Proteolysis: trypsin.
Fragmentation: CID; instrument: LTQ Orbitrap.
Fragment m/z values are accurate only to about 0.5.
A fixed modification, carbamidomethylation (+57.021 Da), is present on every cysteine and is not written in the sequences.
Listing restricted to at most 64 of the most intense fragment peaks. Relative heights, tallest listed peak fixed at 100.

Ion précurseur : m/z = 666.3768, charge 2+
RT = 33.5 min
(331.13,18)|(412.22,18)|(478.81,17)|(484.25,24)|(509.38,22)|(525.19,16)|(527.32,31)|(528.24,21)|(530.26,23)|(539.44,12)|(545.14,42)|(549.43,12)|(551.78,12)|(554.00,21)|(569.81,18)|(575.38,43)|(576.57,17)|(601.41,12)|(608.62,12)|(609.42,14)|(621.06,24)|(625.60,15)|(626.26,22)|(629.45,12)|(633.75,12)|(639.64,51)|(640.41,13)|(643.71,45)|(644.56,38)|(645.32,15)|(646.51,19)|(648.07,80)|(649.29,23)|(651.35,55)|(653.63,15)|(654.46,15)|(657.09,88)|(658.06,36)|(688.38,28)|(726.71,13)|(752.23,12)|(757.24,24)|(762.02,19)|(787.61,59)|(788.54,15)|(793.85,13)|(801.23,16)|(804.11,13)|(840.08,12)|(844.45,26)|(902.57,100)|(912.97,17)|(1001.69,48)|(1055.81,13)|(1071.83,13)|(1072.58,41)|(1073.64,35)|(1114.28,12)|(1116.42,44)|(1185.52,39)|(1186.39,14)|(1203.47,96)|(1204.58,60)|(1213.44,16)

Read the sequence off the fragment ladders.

Precursor neutral mass is 1330.739 Da (m/z 666.3768, charge state 2+).

y ladder (C-terminus first), start = water + proton (19.018):
y? 575.38: +556.36 = a gap, left open
y? 688.38: +113.00 = L/I
y? 787.61: +99.23 = V
y? 902.57: +114.96 = D
y? 1001.69: +99.12 = V
y? 1116.42: +114.73 = D
y? 1203.47: +87.05 = S
What remains between the final y ion and the whole peptide (MH+)? 128.28 = K/Q

With a proton (1.007) as the starting point, the b ladder from the N-terminus reads:
b? 331.13: +330.12 = a gap, left open
b? 545.14: +214.01 = a gap consistent with D + V, or L/I + T
b? 757.24: +212.10 = a gap consistent with D + P, or L/I + V
b? 844.45: +87.21 = S
b? 1072.58: +228.13 = a gap consistent with D + L/I, or E + V, or M + P, or N + N
b? 1185.52: +112.94 = L/I
From: last b ion; to: whole peptide (MH+ - H2O); difference: 128.22 = K/Q

Combined: (K/Q)SDVDVLS(228.13 Da)L(K/Q). These steps give only the mass of each gap. I and L are not distinguished.

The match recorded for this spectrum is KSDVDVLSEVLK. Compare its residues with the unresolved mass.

The gap of 228.13 is EV, calculated 228.111.
The whole peptide comes to 1330.734 Da, against 1330.739 measured.

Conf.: 0.99
Peak labels: 902.57 y8; 1203.47 y11; 657.09 p-H2O 2+; 1204.58 y11 isotope; 787.61 y7; 1001.69 y9; 1116.42 y10; 575.38 y5; 545.14 b5; 1072.58 b10; 1185.52 b11; 1073.64 b10 isotope; 527.32 b5-H2O; 688.38 y6; 844.45 b8; 757.24 b7; 626.26 b6-H2O; 331.13 b3; 412.22 b4-H2O; 576.57 y5 isotope; 788.54 y7 isotope; 1186.39 b11 isotope